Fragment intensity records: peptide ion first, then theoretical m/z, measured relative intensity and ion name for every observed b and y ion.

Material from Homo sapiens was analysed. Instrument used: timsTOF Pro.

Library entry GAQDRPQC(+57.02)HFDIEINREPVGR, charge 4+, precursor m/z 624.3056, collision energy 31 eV
Mz 722.881 ab 100 annotation y(12)^2+
Mz 649.347 ab 90 annotation y(11)^2+
Mz 625.305 ab 87 annotation b(6)
Mz 525.730 ab 79 annotation b(9)^2+
Mz 713.320 ab 78 annotation b(12)^2+
Mz 331.209 ab 69 annotation y(3)
Mz 428.262 ab 65 annotation y(4)
Mz 871.426 ab 62 annotation y(14)^2+
Mz 656.778 ab 58 annotation b(11)^2+
Mz 777.841 ab 56 annotation b(13)^2+
Mz 528.253 ab 55 annotation b(5)
Mz 753.364 ab 47 annotation b(7)
Mz 935.455 ab 36 annotation y(15)^2+
Mz 791.410 ab 35 annotation y(13)^2+
Mz 470.770 ab 34 annotation y(8)^2+
Mz 557.304 ab 34 annotation y(5)
Mz 913.394 ab 27 annotation b(8)
Mz 591.833 ab 13 annotation y(10)^2+

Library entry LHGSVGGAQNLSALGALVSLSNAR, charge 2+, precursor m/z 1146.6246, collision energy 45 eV
Mz 560.315 ab 100 annotation y(5)
Mz 251.150 ab 85 annotation b(2)
Mz 494.272 ab 71 annotation b(5)
Mz 1034.538 ab 71 annotation b(11)
Mz 308.172 ab 65 annotation b(3)
Mz 987.558 ab 64 annotation y(10)
Mz 746.416 ab 54 annotation y(7)
Mz 1485.838 ab 54 annotation y(15)
Mz 807.411 ab 42 annotation b(9)
Mz 1171.679 ab 42 annotation y(12)
Mz 859.500 ab 38 annotation y(8)
Mz 447.231 ab 33 annotation y(4)
Mz 921.454 ab 28 annotation b(10)
Mz 1121.570 ab 28 annotation b(12)
Mz 1258.711 ab 19 annotation y(13)
Mz 679.352 ab 15 annotation b(8)
Mz 930.537 ab 15 annotation y(9)
Mz 1305.691 ab 15 annotation b(14)
Mz 647.347 ab 14 annotation y(6)
Mz 1100.642 ab 14 annotation y(11)

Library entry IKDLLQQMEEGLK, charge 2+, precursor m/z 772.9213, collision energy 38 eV
Mz 962.461 ab 100 annotation y(8)
Mz 242.186 ab 79 annotation b(2)
Mz 470.297 ab 77 annotation b(4)
Mz 575.304 ab 76 annotation y(5)
Mz 357.213 ab 70 annotation b(3)
Mz 446.261 ab 69 annotation y(4)
Mz 706.344 ab 66 annotation y(6)
Mz 317.218 ab 57 annotation y(3)
Mz 711.440 ab 46 annotation b(6)
Mz 1303.656 ab 44 annotation y(11)
Mz 583.381 ab 42 annotation b(5)
Mz 970.539 ab 42 annotation b(8)
Mz 1099.582 ab 38 annotation b(9)
Mz 839.499 ab 31 annotation b(7)
Mz 1398.730 ab 31 annotation b(12)
Mz 1188.629 ab 26 annotation y(10)
Mz 1075.545 ab 12 annotation y(9)
Mz 260.197 ab 11 annotation y(2)
Mz 834.403 ab 11 annotation y(7)

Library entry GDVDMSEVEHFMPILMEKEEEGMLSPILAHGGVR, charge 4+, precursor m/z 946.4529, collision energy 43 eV
Mz 503.793 ab 100 annotation y(10)^2+
Mz 919.547 ab 98 annotation y(9)
Mz 460.277 ab 86 annotation y(9)^2+
Mz 709.410 ab 78 annotation y(7)
Mz 596.326 ab 75 annotation y(6)
Mz 525.289 ab 72 annotation y(5)
Mz 518.192 ab 42 annotation b(5)
Mz 822.494 ab 37 annotation y(8)
Mz 689.276 ab 36 annotation b(12)^2+
Mz 298.667 ab 35 annotation y(6)^2+
Mz 1006.579 ab 34 annotation y(10)
Mz 654.366 ab 33 annotation y(13)^2+
Mz 1098.561 ab 32 annotation y(20)^2+
Mz 911.978 ab 31 annotation y(17)^2+
Mz 625.856 ab 30 annotation y(12)^2+
Mz 355.209 ab 30 annotation y(7)^2+
Mz 1267.050 ab 30 annotation b(22)^2+
Mz 1174.018 ab 30 annotation b(20)^2+
Mz 387.151 ab 29 annotation b(4)
Mz 274.187 ab 26 annotation y(2)
Mz 550.222 ab 26 annotation b(10)^2+
Mz 411.751 ab 26 annotation y(8)^2+
Mz 263.148 ab 25 annotation y(5)^2+
Mz 783.409 ab 25 annotation y(15)^2+
Mz 1432.629 ab 23 annotation b(25)^2+
Mz 1246.505 ab 23 annotation b(11)
Mz 331.209 ab 22 annotation y(3)
Mz 388.230 ab 22 annotation y(4)
Mz 272.124 ab 22 annotation b(3)
Mz 794.345 ab 21 annotation b(14)^2+
Mz 1044.976 ab 21 annotation b(18)^2+
Mz 623.756 ab 20 annotation b(11)^2+
Mz 916.407 ab 19 annotation b(16)^2+
Mz 850.887 ab 19 annotation b(15)^2+
Mz 976.499 ab 19 annotation y(18)^2+
Mz 1042.019 ab 18 annotation y(19)^2+
Mz 1119.663 ab 18 annotation y(11)
Mz 1377.545 ab 18 annotation b(12)
Mz 980.928 ab 17 annotation b(17)^2+
Mz 1269.150 ab 17 annotation y(23)^2+
Mz 718.888 ab 16 annotation y(14)^2+
Mz 737.802 ab 16 annotation b(13)^2+
Mz 847.930 ab 15 annotation y(16)^2+
Mz 734.266 ab 13 annotation b(7)
Mz 962.377 ab 13 annotation b(9)
Mz 1342.684 ab 13 annotation y(24)^2+
Mz 1099.436 ab 12 annotation b(10)
Mz 1203.630 ab 11 annotation y(22)^2+
Mz 560.335 ab 11 annotation y(11)^2+
Mz 833.335 ab 11 annotation b(8)
Mz 1109.497 ab 11 annotation b(19)^2+
Mz 605.224 ab 6 annotation b(6)
Mz 1332.570 ab 6 annotation b(23)^2+
Mz 1389.112 ab 4 annotation b(24)^2+

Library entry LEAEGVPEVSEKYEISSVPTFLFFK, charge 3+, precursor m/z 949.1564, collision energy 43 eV
Mz 1124.083 ab 100 annotation y(19)^2+
Mz 599.304 ab 87 annotation b(6)
Mz 1302.168 ab 63 annotation y(23)^2+
Mz 314.171 ab 59 annotation b(3)
Mz 441.250 ab 51 annotation y(3)
Mz 899.503 ab 49 annotation y(7)
Mz 500.235 ab 48 annotation b(5)
Mz 554.334 ab 36 annotation y(4)
Mz 701.402 ab 35 annotation y(5)
Mz 1203.110 ab 34 annotation b(22)^2+
Mz 1285.719 ab 34 annotation y(11)
Mz 998.571 ab 34 annotation y(8)
Mz 802.450 ab 32 annotation y(6)
Mz 443.214 ab 32 annotation b(4)
Mz 243.134 ab 26 annotation b(2)
Mz 716.354 ab 26 annotation b(13)^2+
Mz 1011.035 ab 26 annotation y(17)^2+
Mz 1173.617 ab 24 annotation y(20)^2+
Mz 450.255 ab 23 annotation y(7)^2+
Mz 780.875 ab 19 annotation b(14)^2+
Mz 1268.637 ab 18 annotation b(12)
Mz 825.399 ab 17 annotation b(8)
Mz 586.821 ab 16 annotation y(10)^2+
Mz 1202.128 ab 14 annotation y(21)^2+
Mz 1266.649 ab 14 annotation y(22)^2+
Mz 1075.556 ab 12 annotation y(18)^2+
Mz 294.181 ab 8 annotation y(2)
Mz 1172.635 ab 8 annotation y(10)
Mz 1085.603 ab 7 annotation y(9)
Mz 1414.762 ab 6 annotation y(12)

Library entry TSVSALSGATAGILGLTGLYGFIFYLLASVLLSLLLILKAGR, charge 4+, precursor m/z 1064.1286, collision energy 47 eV
Mz 1003.505 ab 100 annotation b(12)
Mz 897.103 ab 94 annotation y(17)^2+
Mz 303.178 ab 86 annotation y(3)
Mz 774.399 ab 83 annotation b(9)
Mz 883.609 ab 63 annotation y(8)
Mz 1292.287 ab 57 annotation y(23)^2+
Mz 1052.169 ab 56 annotation y(19)^2+
Mz 646.341 ab 54 annotation b(7)
Mz 544.357 ab 51 annotation y(5)
Mz 1182.245 ab 40 annotation y(21)^2+
Mz 784.019 ab 38 annotation y(15)^2+
Mz 1408.961 ab 35 annotation y(13)
Mz 1108.711 ab 19 annotation y(20)^2+
Mz 232.140 ab 16 annotation y(2)

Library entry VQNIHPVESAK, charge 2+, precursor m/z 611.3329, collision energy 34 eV
Mz 630.346 ab 100 annotation y(6)
Mz 434.225 ab 44 annotation y(4)
Mz 342.177 ab 44 annotation b(3)
Mz 767.405 ab 42 annotation y(7)
Mz 305.182 ab 39 annotation y(3)
Mz 592.320 ab 31 annotation b(5)
Mz 917.484 ab 23 annotation b(8)
Mz 533.293 ab 18 annotation y(5)
Mz 788.441 ab 17 annotation b(7)
Mz 994.532 ab 16 annotation y(9)
Mz 1004.516 ab 8 annotation b(9)
Mz 455.261 ab 7 annotation b(4)
Mz 880.489 ab 7 annotation y(8)

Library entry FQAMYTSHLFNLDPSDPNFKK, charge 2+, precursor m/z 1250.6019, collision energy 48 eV
Mz 932.484 ab 100 annotation y(8)
Mz 633.372 ab 77 annotation y(5)
Mz 1047.510 ab 67 annotation y(9)
Mz 422.276 ab 58 annotation y(3)
Mz 347.171 ab 46 annotation b(3)
Mz 641.275 ab 19 annotation b(5)
Mz 1340.609 ab 19 annotation b(11)

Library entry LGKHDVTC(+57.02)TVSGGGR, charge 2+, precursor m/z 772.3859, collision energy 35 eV
Mz 894.410 ab 100 annotation y(9)
Mz 633.331 ab 87 annotation y(7)
Mz 1108.505 ab 81 annotation y(11)
Mz 793.362 ab 65 annotation y(8)
Mz 436.267 ab 53 annotation b(4)
Mz 650.362 ab 47 annotation b(6)
Mz 551.294 ab 16 annotation b(5)
Mz 433.215 ab 15 annotation y(5)
Mz 993.478 ab 15 annotation y(10)

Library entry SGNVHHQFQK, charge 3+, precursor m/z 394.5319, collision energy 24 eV
Mz 462.246 ab 100 annotation y(7)^2+
Mz 687.357 ab 90 annotation y(5)
Mz 550.298 ab 88 annotation y(4)
Mz 412.712 ab 78 annotation y(6)^2+
Mz 518.241 ab 69 annotation b(9)^2+
Mz 547.778 ab 67 annotation y(9)^2+
Mz 422.240 ab 56 annotation y(3)
Mz 632.290 ab 44 annotation b(6)
Mz 824.416 ab 32 annotation y(6)
Mz 259.104 ab 31 annotation b(3)
Mz 760.349 ab 29 annotation b(7)